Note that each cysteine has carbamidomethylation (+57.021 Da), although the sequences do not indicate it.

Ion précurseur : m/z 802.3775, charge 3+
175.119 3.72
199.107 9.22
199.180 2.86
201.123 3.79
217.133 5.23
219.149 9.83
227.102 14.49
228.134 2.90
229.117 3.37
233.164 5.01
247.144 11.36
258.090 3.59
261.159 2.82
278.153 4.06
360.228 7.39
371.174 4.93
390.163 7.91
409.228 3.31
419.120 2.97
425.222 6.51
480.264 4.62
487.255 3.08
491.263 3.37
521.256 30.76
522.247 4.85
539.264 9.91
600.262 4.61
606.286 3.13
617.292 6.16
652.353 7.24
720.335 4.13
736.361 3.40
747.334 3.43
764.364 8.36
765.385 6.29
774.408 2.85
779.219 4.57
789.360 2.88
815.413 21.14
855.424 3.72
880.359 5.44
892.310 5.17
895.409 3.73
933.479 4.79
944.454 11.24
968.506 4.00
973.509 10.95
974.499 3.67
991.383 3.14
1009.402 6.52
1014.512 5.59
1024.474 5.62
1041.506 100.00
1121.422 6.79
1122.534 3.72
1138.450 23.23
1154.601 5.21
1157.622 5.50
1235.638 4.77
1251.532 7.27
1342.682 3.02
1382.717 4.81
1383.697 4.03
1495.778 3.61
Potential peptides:
1) VFIMDNCEELIPEYLNFMK (confidence 99%)
Modifications: only the fixed ones | Formula: C109H165N23O32S3 | Monoisotopic mass: 2404.1153 Da | Mass error: -1.9 ppm | Source protein: Heat shock protein 83 (A0A7M7GKI1) | Neutral mass: 2404.111 Da
Peak assignments:
175.119 3.72 "?"
199.107 9.22 "internal-PE-CO"
199.180 2.86 "?"
201.123 3.79 "?"
217.133 5.23 "?"
219.149 9.83 "a2"
227.102 14.49 "internal-PE"
228.134 2.90 "internal-LN"
229.117 3.37 "?"
233.164 5.01 "internal-FI-CO"
247.144 11.36 "b2"
258.090 3.59 "?"
261.159 2.82 "internal-FI"
278.153 4.06 "y2"
360.228 7.39 "b3"
371.174 4.93 "?"
390.163 7.91 "internal-PEY"
409.228 3.31 "?"
419.120 2.97 "internal-CEE"
425.222 6.51 "y3"
480.264 4.62 "?"
487.255 3.08 "?"
491.263 3.37 "b4"
521.256 30.76 "y8++"
522.247 4.85 "y4-NH3"
539.264 9.91 "y4"
600.262 4.61 "?"
606.286 3.13 "b5"
617.292 6.16 "internal-PEYLN"
652.353 7.24 "y5"
720.335 4.13 "b6"
736.361 3.40 "?"
747.334 3.43 "?"
764.364 8.36 "internal-PEYLNF"
765.385 6.29 "?"
774.408 2.85 "?"
779.219 4.57 "?"
789.360 2.88 "?"
815.413 21.14 "y6"
855.424 3.72 "?"
880.359 5.44 "b7"
892.310 5.17 "?"
895.409 3.73 "?"
933.479 4.79 "?"
944.454 11.24 "y7"
968.506 4.00 "?"
973.509 10.95 "?"
974.499 3.67 "?"
991.383 3.14 "b8-H2O"
1009.402 6.52 "b8"
1014.512 5.59 "?"
1024.474 5.62 "y8-NH3"
1041.506 100.00 "y8"
1121.422 6.79 "b9-NH3"
1122.534 3.72 "?"
1138.450 23.23 "b9"
1154.601 5.21 "y9"
1157.622 5.50 "?"
1235.638 4.77 "?"
1251.532 7.27 "b10"
1342.682 3.02 "?"
1382.717 4.81 "?"
1383.697 4.03 "?"
1495.778 3.61 "?"

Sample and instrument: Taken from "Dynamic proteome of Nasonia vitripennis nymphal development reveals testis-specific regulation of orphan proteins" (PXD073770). Sample origin: Nasonia vitripennis. Proteins were cut into peptides with trypsin. The experiment used Q Exactive HF as its mass spectrometer.